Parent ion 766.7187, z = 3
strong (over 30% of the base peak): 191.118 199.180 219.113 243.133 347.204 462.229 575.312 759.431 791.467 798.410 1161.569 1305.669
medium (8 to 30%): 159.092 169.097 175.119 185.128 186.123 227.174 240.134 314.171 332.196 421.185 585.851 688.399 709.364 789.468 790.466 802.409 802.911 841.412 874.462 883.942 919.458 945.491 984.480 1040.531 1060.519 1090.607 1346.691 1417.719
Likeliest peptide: FALEAYWAGKTDADALLDTAR
Confidence: 99%
Formula: C104H156N26O33; Error: +0.6 ppm; Intensity explained: 82%; Backbone bonds with an ion: 17 of 20; Protein: 5-methyltetrahydropteroyltriglutamate--homocysteine methyltransferase (metE, Q9AAW1); Taxon: Caulobacter vibrioides; Observed mass: 2297.134 Da; Order not shown by the fragments: F1-A2, G9-K10, T19-A20
Peak labels: 219.113 b2, 191.118 a2, 1161.569 y11, 575.312 y5, 759.431 y7, 347.204 y3, 199.180 internal LL-CO, 243.133 internal LE, 462.229 y4, 802.911 y15 2+ iso1, 1346.691 y13, 883.942 y16 2+, 919.458 y17 2+, 945.491 y9, 159.092 W immonium, 175.119 y1, 709.364 y14 2+, 314.171 internal ALE, 802.409 y15 2+, 1417.719 y14, 185.128 internal AL, 332.196 b3, 1040.531 y19 2+, 1060.519 y10, 227.174 internal LL, 186.123 internal GK, 874.462 y8, 688.399 y6, 421.185 internal AYW

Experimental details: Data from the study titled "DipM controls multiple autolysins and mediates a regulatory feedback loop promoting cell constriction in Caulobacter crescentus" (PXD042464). Taxon: Caulobacter vibrioides. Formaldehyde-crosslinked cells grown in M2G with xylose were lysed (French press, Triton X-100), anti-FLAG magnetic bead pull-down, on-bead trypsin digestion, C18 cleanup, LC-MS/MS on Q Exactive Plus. The sample: strain: NA1000 derivative; material: cells; extract: anti-FLAG co-immunoprecipitation after formaldehyde crosslinking. The protein sample was treated with trypsin for digestion. Mass spectrometer: Q Exactive Plus. Fragmentation method: HCD.